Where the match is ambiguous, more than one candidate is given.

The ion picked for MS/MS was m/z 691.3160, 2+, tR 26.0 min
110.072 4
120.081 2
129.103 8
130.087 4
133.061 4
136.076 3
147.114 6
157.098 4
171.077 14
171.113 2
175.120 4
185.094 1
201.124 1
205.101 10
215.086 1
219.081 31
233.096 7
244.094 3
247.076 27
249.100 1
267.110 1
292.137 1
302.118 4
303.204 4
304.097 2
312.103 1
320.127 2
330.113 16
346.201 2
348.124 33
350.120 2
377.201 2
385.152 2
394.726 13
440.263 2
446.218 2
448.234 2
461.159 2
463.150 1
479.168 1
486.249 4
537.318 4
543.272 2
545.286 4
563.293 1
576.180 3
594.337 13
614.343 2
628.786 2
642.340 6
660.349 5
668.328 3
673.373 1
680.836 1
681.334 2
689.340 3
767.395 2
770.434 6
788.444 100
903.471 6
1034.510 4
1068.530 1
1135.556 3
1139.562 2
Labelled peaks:
| m/z | ion |
|---|---|
| 788.444 | y8 |
| 348.124 | b3 |
| 219.081 | a2 |
| 247.076 | b2 |
| 330.113 | b3-18 |
| 394.726 | y8^2 |
| 594.337 | y6 |
| 205.101 | internal MT-28 |
| 129.103 | y1-18 |
| 233.096 | internal MT |
| 903.471 | y9 |
| 147.114 | y1 |
| 157.098 | internal GV |
| 537.318 | y5 |
| 110.072 | imm(H) |
| 303.204 | y3 |
| 130.087 | y1-17 |
| 1034.510 | y10 |
| 486.249 | internal PPGPH |
| 545.286 | internal PGPHGV |
| 576.180 | b5-18 |
| 1135.556 | y11 |
| 461.159 | b4-18 |
| 543.272 | internal PPGPHG |
| 440.263 | y4 |
| 320.127 | a3 |
| 346.201 | y7^2 |
| 446.218 | internal PGPHG |
| 215.086 | internal MT-18 |
| 479.168 | b4 |
Putative IDs: {"DMTMDPPGPHGVK": 0.99}
Modifications: none
Molecular formula: C58H92N16O19S2
Monoisotopic mass: 1380.6166 Da
Mass error: +0.6 ppm
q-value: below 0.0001
Measured neutral mass: 1380.617 Da

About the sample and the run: Proteins were cut into peptides with trypsin. Fragment ions were generated by HCD.